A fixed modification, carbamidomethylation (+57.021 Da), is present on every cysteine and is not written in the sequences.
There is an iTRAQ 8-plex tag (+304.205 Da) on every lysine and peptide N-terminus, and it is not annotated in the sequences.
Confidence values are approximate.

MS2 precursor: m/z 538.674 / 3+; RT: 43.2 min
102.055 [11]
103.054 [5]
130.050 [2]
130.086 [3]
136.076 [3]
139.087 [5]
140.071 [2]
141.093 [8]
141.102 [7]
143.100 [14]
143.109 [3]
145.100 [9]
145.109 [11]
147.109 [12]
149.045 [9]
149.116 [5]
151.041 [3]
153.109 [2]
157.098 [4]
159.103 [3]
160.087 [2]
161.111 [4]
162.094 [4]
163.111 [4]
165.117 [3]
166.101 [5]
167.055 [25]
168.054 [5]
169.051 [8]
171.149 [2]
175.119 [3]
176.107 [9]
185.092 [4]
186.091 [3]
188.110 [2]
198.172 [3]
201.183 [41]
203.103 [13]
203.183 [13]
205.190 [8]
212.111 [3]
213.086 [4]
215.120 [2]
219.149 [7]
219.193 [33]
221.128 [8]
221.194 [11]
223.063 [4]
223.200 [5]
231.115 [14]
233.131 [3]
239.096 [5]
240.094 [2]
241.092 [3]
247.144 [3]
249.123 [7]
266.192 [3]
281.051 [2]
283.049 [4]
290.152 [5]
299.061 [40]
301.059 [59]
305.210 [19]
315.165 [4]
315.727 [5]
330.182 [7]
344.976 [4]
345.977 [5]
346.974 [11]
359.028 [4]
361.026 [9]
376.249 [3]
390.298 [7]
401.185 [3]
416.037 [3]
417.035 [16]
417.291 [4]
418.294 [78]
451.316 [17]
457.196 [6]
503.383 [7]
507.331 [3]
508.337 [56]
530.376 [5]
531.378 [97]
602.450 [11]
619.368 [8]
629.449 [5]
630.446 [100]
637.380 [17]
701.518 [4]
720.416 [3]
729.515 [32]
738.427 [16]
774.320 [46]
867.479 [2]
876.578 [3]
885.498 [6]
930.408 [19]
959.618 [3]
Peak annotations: 102.055 = immonium E; 219.149 = int. VF-CO; 221.128 = int. FT-CO; 247.144 = int. VF; 249.123 = int. FT; 305.210 = whole tag; 390.298 = a1; 418.294 = b1; 451.316 = y1; 503.383 = a2; 508.337 = y2; 531.378 = b2; 602.450 = a3; 619.368 = y3-H2O; 630.446 = b3; 637.380 = y3; 701.518 = a4; 720.416 = y4-H2O; 729.515 = b4; 738.427 = y4; 867.479 = y5-H2O; 876.578 = b5; 885.498 = y5; 959.618 = b6-H2O
Interpretation: LLVVFTEGK
Confidence: near certain, 99%
Mods: only the fixed ones
Formula: C62[13C]14H128N16[15N]2O19
Matched intensity: 45%
Protein: Beta-lactamase class A catalytic domain-containing protein (MAE_07070, B0JQ70)
Position in protein: 281-289
Taxon: Microcystis aeruginosa
Measured neutral mass: 1613.000 Da
Peptide ends: one end was not made by the enzyme
Order not fixed by the main ion series: none

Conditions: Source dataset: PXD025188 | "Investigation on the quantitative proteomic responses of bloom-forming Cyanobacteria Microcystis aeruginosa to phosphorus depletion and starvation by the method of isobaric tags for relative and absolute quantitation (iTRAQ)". The sample was sourced from Microcystis aeruginosa. Experimental condition: strain: FACHB-905; material: cells; medium: BG-11 with varied phosphorus; time: 7 days; mixed conditions: phosphorus 5.4 mg/L (2 replicates), 0.054 mg/L (3 replicates), 0 mg/L (3 replicates); fraction: SCX fraction 5. The digest was prepared with trypsin. For these measurements the instrument was Q Exactive HF and fragmentation was done by HCD.